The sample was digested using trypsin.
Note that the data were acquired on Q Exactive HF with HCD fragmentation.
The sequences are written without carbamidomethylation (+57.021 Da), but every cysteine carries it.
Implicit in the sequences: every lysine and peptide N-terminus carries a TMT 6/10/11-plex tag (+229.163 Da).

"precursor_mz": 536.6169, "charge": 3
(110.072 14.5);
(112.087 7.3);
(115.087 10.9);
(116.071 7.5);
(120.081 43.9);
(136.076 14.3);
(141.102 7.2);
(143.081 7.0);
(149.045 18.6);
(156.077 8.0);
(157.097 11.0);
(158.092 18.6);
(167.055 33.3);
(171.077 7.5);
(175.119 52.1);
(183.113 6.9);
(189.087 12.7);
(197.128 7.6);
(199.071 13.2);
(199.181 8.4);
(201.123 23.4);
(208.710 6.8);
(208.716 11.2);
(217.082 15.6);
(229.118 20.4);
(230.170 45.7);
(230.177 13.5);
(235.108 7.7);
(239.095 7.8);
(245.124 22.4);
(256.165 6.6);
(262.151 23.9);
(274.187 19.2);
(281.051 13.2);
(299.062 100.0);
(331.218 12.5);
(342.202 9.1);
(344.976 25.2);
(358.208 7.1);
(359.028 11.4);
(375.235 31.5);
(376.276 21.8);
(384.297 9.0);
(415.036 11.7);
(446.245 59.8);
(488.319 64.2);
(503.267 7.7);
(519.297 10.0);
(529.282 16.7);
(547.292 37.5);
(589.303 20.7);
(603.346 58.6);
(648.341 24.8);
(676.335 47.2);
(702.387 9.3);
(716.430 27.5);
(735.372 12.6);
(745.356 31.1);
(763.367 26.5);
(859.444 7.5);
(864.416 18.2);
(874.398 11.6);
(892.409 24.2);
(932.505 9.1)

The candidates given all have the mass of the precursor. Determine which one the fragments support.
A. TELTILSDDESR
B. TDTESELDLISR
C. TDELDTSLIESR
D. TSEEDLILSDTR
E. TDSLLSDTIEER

B, which is TDTESELDLISR. Ion matches (b and y): 3 for A, 13 for B, 4 for C, 5 for D and 3 for E.

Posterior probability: 0.99
Peak annotations: immonium R-NH3 at 112.09, y1-NH3 at 158.09, y1 at 175.12, int(IS-H2O) at 183.11, int(DT-CO) at 189.09, int(DT-H2O) at 199.07, int(IS) at 201.12, int(DT) at 217.08, int(LD) at 229.12, intact tag at 230.17, y2-NH3 at 245.12, y2 at 262.15, b1 at 331.22, int(LDL) at 342.20, y3-NH3 at 358.21, y3 at 375.24, b2 at 446.25, y4 at 488.32, a3 at 519.30, b3-H2O at 529.28, b3 at 547.29, y5 at 603.35, a4 at 648.34, b4 at 676.34, y6 at 716.43, a5 at 735.37, b5-H2O at 745.36, b5 at 763.37, a6 at 864.42, b6-H2O at 874.40, b6 at 892.41, y8 at 932.51